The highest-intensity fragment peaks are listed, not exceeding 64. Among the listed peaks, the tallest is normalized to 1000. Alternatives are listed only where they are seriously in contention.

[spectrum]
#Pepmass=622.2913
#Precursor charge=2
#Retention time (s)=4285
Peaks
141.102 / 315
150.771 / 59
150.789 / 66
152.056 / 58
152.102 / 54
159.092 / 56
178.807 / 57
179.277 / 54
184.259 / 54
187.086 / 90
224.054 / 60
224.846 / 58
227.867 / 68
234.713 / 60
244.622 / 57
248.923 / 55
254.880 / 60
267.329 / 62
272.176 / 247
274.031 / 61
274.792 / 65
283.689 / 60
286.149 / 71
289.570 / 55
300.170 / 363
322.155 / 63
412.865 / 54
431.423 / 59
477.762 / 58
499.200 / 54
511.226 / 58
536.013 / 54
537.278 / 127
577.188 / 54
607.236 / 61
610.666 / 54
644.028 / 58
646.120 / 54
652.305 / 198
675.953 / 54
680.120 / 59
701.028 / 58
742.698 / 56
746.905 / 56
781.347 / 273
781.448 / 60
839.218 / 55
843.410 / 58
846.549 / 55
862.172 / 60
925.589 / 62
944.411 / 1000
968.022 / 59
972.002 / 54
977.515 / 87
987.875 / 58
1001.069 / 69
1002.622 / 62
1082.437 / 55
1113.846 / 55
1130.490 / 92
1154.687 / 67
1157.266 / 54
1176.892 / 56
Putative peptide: IWYEDYAQR
Match probability: 99%
Modified residues: none
Elemental formula: C58H78N14O17
Calculated monoisotopic mass: 1242.5669 Da
Error: +0.9 ppm
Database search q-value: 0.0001
Protein: Dynein regulatory complex protein 8 (DRC8, A8J3A0)
Protein positions: 150-158
Neutral mass: 1242.568 Da
What each peak is: 537.278 is y(4) | 652.305 is y(5) | 781.347 is y(6) | 944.411 is y(7) | 1130.490 is y(8) | 300.170 is b(2) | 286.149 is y(2)-NH3 | 272.176 is a(2) | 159.092 is imm. W

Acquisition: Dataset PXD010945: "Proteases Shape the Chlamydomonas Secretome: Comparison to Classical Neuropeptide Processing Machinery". Sample organism: Chlamydomonas reinhardtii. The sample: material: soluble secretome of mating gametes; extract: SDS-PAGE gel slice, tryptic digest. The proteins were cleaved with trypsin. Measured on Orbitrap Fusion.